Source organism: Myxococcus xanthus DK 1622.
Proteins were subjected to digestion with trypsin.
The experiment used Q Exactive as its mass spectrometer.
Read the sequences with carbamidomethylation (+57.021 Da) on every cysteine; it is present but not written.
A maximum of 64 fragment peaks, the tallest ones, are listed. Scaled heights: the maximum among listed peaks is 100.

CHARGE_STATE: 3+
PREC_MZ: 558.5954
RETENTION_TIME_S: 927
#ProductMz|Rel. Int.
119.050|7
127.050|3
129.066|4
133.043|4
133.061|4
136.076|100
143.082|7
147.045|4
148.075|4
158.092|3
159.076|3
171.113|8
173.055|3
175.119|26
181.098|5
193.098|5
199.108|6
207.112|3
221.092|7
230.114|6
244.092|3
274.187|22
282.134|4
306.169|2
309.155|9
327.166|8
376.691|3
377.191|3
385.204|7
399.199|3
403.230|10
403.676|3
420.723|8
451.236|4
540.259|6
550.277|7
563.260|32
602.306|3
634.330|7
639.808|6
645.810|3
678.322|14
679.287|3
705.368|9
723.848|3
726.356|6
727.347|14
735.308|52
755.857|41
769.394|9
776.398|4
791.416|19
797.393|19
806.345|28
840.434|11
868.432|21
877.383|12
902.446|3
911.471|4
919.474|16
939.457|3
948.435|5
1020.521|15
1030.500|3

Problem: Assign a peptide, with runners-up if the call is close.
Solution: {"YGYRVSAAAGDCEVR": "99%"}

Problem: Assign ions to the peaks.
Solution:
129.07  int(AG)
133.04  Imm-C(cam)
136.08  Imm-Y
143.08  int(AA)
158.09  y1-NH3
159.08  int(SA)
173.06  int(GD)
175.12  y1
193.10  a2
221.09  b2
230.11  int(SAA)
244.09  int(AGD)
274.19  y2
282.13  y4(2+)
377.19  int(GYR)
399.20  b7(2+)
403.23  y3
403.68  y7(2+)
540.26  b4
563.26  y4
645.81  y12(2+)
726.36  b6
727.35  y13(2+)
735.31  y6
755.86  y14(2+)
769.39  a7
797.39  b7
806.35  y7
840.43  a8
868.43  b8
877.38  y8
Likely also present: PTQIQNNFR [z=2] - b2 199.11, b3 327.17, y4 550.28, y6 791.42, y7 919.47, y8 1020.52